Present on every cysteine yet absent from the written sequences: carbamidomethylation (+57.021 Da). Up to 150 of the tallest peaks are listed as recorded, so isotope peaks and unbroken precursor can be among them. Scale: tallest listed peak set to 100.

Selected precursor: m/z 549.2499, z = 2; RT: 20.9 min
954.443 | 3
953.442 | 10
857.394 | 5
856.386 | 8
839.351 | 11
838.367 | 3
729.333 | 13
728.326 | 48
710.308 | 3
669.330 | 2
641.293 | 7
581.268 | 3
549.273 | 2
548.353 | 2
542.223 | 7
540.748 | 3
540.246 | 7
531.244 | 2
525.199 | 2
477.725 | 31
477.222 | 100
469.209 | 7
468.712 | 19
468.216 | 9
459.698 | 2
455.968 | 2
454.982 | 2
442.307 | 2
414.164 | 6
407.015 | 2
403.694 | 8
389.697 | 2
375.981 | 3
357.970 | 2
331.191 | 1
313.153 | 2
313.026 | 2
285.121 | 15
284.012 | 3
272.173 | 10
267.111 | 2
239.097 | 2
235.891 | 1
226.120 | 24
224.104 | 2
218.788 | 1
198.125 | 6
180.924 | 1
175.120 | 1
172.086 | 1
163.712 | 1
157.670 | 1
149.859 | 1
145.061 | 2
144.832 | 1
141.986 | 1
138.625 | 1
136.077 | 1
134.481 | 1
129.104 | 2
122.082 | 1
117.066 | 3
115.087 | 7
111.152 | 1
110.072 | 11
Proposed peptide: GSPQSVQEHE
Estimated confidence: almost certain, 99%
Chemical formula: C44H68N14O19; Matched intensity: 83%; Backbone bonds with an ion: 7 of 9; Source protein: TNF receptor-associated factor 1 (TRAF1, Q13077); Residues the ladder does not order: G1-S2, H9-E10
Annotation: y8^2 (477.222), y6 (728.326), y8^2 13C (477.725), internal-PQ (226.120), y8-NH3^2 (468.712), y2 (285.121), y6 13C (729.333), y7-NH3 (839.351), immonium H (110.072), y8 (953.442), y8-H2O^2 (468.216), y7 (856.386), y5 (641.293), y8-NH3^2 13C (469.209), y4 (542.223), precursor-H2O^2 (540.246), y3 (414.164), internal-PQ-CO (198.125), y7 13C (857.394), precursor-H2O^2 13C (540.748), y8 13C (954.443), y7-H2O (838.367), a2 (117.066), y6-H2O (710.308), b2 (145.061), y2-H2O (267.111), b3-H2O (224.104), y4-NH3 (525.199), internal-SPQ (313.153)

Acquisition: The biological source of the sample is Homo sapiens. Peptides were fragmented with HCD.